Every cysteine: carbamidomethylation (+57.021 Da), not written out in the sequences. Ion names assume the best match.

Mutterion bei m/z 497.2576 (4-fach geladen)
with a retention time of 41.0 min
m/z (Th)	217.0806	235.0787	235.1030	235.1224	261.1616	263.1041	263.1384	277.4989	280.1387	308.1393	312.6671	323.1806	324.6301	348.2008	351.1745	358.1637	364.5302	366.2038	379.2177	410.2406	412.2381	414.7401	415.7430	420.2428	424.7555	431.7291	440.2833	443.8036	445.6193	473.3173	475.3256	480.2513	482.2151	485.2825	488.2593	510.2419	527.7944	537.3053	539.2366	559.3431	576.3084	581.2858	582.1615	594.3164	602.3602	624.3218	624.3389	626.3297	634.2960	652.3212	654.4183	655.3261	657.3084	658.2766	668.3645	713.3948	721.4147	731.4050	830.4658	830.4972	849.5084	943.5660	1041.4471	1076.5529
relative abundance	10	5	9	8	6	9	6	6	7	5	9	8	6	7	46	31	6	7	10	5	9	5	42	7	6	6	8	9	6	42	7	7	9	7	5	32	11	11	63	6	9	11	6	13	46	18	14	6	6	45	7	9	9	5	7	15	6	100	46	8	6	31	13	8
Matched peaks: 473.3173 [y4]; 602.3602 [y5 +E]; 731.4050 [y6 +E]; 366.2038 [y6^2]; 830.4658 [y7 +V]; 415.7430 [y7^2]; 277.4989 [y7^3]; 943.5660 [y8 +L]; 594.3164 [y10^2 +DE]; 280.1387 [b3 +AAH]; 351.1745 [b4 +A]; 482.2151 [b5 +M]; 539.2366 [b6 +G]; 652.3212 [b7 +L]; 713.3948 [y6-18]; 527.7944 [y9-18^2]; 323.1806 [a4]; 624.3218 [a7]; 263.1041 [FD internal]
Top candidate: AAHAMGLFDELVEEGKLR (almost certain, 99%)
Chemical formula: C87H140N24O27S; Bonds covered: 11 of 17; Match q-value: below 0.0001; From protein: Multifunctional fatty acid oxidation complex subunit alpha FadJ (fadJ, A0A0H3CEI3); Location: 170-187; Neutral mass: 1985.001 Da

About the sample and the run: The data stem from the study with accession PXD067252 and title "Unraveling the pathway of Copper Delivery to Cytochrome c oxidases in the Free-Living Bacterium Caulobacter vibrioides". Material from Caulobacter vibrioides NA1000 was analysed. The sample: strain: NA1000; material: whole cells. Proteins were digested with trypsin. Run on timsTOF Pro.